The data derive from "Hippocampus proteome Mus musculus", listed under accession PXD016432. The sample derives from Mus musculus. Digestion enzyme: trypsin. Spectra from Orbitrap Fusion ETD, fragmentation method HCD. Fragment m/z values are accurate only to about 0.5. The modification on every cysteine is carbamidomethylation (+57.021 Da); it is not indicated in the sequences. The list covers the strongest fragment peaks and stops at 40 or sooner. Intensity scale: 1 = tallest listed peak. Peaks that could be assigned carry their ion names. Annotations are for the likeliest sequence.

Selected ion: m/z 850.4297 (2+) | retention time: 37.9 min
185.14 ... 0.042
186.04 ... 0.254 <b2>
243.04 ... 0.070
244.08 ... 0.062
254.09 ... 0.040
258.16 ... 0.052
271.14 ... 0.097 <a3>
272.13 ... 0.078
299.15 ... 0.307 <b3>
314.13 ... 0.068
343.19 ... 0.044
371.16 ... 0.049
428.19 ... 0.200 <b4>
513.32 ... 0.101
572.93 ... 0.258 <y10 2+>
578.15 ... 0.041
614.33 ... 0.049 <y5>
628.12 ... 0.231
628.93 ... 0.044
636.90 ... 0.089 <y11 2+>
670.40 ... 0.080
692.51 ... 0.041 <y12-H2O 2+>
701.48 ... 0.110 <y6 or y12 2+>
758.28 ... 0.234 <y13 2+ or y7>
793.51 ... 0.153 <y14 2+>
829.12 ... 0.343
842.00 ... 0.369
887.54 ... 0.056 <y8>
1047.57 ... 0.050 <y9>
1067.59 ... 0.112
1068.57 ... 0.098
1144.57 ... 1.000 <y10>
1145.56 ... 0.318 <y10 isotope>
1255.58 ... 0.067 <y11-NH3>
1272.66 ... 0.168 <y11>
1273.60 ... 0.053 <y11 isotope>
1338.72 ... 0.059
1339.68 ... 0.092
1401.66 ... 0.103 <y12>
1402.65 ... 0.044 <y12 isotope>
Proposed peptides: {"[+43.0058]-AALEQPCEGSLTRPK": "85%"}
Mods: carbamylation on the N-terminus
Calculated monoisotopic mass: 1698.8359 Da
Precursor error: +5.2 ppm
Matched intensity: 64%
Source protein: Complexin-2 (Cplx2, P84086)
Organism: Mus musculus
Observed mass: 1698.845 Da